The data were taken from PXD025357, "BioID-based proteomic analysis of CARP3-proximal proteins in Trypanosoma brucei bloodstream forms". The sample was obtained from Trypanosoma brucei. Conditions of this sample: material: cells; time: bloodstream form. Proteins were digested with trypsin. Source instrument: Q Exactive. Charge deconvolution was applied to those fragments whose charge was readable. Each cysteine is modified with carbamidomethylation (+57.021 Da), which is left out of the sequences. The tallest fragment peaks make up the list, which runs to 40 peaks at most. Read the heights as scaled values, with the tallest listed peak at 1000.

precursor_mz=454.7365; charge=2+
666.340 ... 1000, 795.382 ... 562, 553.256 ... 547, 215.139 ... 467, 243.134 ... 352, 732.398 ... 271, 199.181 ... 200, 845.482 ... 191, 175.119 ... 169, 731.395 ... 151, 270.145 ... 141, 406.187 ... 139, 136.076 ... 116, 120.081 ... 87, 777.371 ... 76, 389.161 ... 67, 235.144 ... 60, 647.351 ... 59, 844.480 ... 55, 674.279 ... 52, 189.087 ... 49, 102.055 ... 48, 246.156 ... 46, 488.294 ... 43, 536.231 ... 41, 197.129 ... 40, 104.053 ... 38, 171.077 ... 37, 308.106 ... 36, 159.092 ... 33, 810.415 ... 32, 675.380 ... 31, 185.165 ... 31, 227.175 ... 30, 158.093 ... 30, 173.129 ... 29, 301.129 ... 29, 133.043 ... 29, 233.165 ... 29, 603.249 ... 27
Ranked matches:
#1 IEIFCAR (firm)
Chemical formula: C40H65N11O11S
Calculated monoisotopic mass: 907.4586 Da
Precursor error: -0.1 ppm
Matched intensity: 68%
Source protein: Uncharacterized protein (Tb08.26A17.60, Q57XG1)
Residues: 173-179
Taxon: Trypanosoma brucei
Peak annotations:
666.340 ... 1000 [y5], 795.382 ... 562 [y6], 553.256 ... 547 [y4], 215.139 ... 467 [a2], 243.134 ... 352 [b2], 732.398 ... 271 [n/a], 199.181 ... 200 [n/a], 845.482 ... 191 [n/a], 175.119 ... 169 [y1], 731.395 ... 151 [n/a], 270.145 ... 141 [n/a], 406.187 ... 139 [y3], 136.076 ... 116 [n/a], 120.081 ... 87 [immonium F], 777.371 ... 76 [y6-H2O], 389.161 ... 67 [y3-NH3], 235.144 ... 60 [n/a], 647.351 ... 59 [n/a], 844.480 ... 55 [n/a], 674.279 ... 52 [n/a], 189.087 ... 49 [n/a], 102.055 ... 48 [immonium E], 246.156 ... 46 [y2], 488.294 ... 43 [n/a], 536.231 ... 41 [y4-NH3], 197.129 ... 40 [n/a], 104.053 ... 38 [n/a], 171.077 ... 37 [n/a], 308.106 ... 36 [int(FC)], 159.092 ... 33 [n/a], 810.415 ... 32 [n/a], 675.380 ... 31 [n/a], 185.165 ... 31 [n/a], 227.175 ... 30 [n/a], 158.093 ... 30 [y1-NH3], 173.129 ... 29 [n/a], 301.129 ... 29 [n/a], 133.043 ... 29 [immonium C(cam)], 233.165 ... 29 [n/a], 603.249 ... 27 [n/a]